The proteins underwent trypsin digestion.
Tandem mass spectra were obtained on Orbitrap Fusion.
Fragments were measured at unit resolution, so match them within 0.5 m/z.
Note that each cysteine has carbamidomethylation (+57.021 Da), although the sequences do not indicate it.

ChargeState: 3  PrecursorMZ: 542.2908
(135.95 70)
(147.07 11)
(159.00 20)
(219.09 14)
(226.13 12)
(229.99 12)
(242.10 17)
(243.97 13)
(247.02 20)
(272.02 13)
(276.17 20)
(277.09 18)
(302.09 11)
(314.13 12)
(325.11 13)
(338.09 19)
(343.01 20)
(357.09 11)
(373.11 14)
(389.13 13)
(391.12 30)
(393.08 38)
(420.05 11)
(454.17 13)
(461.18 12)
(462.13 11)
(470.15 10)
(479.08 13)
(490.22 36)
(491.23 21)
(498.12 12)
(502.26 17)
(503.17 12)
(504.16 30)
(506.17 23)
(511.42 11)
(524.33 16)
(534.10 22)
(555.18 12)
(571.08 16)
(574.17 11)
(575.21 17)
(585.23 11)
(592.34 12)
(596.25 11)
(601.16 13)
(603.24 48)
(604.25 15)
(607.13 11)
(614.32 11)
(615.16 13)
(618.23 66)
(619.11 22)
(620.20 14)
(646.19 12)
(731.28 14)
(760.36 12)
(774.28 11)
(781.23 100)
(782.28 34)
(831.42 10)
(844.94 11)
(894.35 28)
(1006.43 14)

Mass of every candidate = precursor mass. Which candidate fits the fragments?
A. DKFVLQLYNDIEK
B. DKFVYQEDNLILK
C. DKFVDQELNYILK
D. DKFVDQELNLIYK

A fits best.

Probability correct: 0.99
Assigned peaks: 135.95 (Y immonium), 147.07 (y1), 243.97 (b2), 276.17 (y2), 302.09 (b5++), 373.11 (b3-H2O), 389.13 (y3), 391.12 (b3 or y6++), 490.22 (b4), 504.16 (y4), 585.23 (b5-H2O), 601.16 (y5-NH3), 603.24 (b5), 604.25 (b5 isotope), 618.23 (y5), 619.11 (y5 isotope), 731.28 (b6), 781.23 (y6), 782.28 (y6 isotope), 894.35 (y7)